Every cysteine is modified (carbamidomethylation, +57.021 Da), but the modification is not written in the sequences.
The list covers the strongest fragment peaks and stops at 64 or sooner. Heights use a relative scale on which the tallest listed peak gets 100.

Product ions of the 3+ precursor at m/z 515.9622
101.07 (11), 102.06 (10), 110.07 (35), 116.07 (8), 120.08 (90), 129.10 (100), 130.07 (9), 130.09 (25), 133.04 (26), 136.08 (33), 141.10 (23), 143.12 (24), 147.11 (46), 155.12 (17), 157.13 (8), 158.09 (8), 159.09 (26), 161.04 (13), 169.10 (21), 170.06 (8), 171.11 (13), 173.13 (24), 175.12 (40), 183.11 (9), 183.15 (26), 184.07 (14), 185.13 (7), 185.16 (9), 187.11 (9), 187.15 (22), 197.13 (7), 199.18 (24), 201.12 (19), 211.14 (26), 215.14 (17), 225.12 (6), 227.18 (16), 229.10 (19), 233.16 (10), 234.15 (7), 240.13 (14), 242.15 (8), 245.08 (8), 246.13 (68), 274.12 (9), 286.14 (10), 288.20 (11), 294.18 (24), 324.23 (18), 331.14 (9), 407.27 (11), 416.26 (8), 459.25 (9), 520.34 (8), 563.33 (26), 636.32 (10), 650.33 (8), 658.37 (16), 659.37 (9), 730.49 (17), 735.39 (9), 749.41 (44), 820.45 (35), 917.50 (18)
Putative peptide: CLGLDEKPLILFK [0.99]
Formula: C72H120N16O19S | Intensity explained: 36% | Bonds covered: 6 of 12 | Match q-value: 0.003 | Neutral mass: 1544.865 Da | Stretches of unproven order: C1-L2, L4-K7, P8-I10
Fragment assignments: 147.11 y1, 294.18 y2, 407.27 y3, 730.49 y6, 274.12 b2, 331.14 b3, 129.10 y1-H2O, 130.09 y1-NH3, 133.04 a1, 246.13 a2, 324.23 int. PLI, 102.06 E immonium, 120.08 F immonium

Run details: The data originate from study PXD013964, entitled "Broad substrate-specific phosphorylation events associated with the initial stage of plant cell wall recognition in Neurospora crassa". Source organism: Neurospora crassa. Sample conditions: strain: FGSC 2489; genotype: wild type; medium: Vogel's salts, pre-grown on 2% sucrose; treatment: cellobiose; dose: 0.5%; time: 2 minute. Protease: trypsin. Acquisition instrument: Q Exactive.